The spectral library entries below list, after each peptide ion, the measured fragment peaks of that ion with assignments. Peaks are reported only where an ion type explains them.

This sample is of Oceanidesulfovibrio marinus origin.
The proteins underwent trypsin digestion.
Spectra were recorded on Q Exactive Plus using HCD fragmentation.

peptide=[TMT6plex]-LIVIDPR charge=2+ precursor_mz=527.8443
1. x=112.087 y=7 [imm(R-NH3)]
2. x=157.108 y=3 [y1-H2O]
3. x=158.092 y=19 [y1-NH3]
4. x=175.119 y=74 [y1]
5. x=230.170 y=44 [intact tag]
6. x=254.161 y=2 [y2-H2O]
7. x=255.145 y=4 [y2-NH3]
8. x=272.171 y=100 [y2]
9. x=315.259 y=18 [a1]
10. x=343.254 y=21 [b1]
11. x=456.337 y=10 [b2]
12. x=555.406 y=6 [b3]
13. x=668.489 y=4 [b4]
14. x=783.517 y=33 [b5]
Estimated confidence: high